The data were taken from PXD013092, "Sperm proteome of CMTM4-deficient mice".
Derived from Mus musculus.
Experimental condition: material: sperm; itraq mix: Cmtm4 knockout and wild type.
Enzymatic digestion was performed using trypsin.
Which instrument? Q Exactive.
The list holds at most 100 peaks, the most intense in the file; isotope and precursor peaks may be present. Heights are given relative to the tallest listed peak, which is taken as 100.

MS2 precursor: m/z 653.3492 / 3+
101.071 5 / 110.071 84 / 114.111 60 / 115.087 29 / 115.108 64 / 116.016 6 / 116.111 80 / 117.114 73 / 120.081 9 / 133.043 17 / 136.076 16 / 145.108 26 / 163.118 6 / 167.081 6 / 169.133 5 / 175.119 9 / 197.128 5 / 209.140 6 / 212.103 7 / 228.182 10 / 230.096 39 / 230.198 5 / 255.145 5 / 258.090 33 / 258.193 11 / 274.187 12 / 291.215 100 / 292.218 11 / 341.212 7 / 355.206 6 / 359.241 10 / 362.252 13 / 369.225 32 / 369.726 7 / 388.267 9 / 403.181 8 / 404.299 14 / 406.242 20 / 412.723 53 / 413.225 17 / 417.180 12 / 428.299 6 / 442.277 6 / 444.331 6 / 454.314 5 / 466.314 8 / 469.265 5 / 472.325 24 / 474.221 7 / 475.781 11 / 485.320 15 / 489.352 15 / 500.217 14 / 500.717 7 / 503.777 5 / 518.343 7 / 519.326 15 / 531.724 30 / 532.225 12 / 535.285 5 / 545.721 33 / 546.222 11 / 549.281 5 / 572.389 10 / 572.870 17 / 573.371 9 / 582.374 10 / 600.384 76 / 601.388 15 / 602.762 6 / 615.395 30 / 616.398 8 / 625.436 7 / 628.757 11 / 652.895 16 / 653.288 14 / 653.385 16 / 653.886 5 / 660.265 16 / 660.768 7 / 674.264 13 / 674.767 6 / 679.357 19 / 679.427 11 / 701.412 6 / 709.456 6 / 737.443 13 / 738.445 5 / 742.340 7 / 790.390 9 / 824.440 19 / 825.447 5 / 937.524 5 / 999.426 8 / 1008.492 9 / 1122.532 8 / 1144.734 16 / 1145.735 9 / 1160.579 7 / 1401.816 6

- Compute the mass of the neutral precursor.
  That works out to 1957.026 Da: (m/z − 1.00728) × 3.

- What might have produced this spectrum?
  [+144.1021]-LTLQHVNSNQC[+57.0215]LDK[+144.1021]
Confidence in the match: secure

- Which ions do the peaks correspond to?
  Imm-Q at 101.071, Imm-H at 110.071, reporter at 114.111, reporter at 115.108, reporter at 116.111, reporter at 117.114, Imm-C(cam) at 133.043, cleaved tag at 145.108, a1 at 230.198, b1 at 258.193, y1-NH3 at 274.187, y1 at 291.215, y1+i at 292.218, b2 at 359.241, b5²⁺ at 369.225, b5²⁺+i at 369.726, y2 at 406.242, a3 at 444.331, b3-H2O at 454.314, b3 at 472.325, b7²⁺ at 475.781, y3 at 519.326, a4 at 572.389, b4-H2O at 582.374, b4 at 600.384, b4+i at 601.388, y4 at 679.357, b5 at 737.443, b5+i at 738.445, y5-NH3 at 790.390, y7 at 1008.492, y8 at 1122.532

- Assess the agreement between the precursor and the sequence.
  The error is -1.9 ppm relative to the theoretical m/z of 653.3504.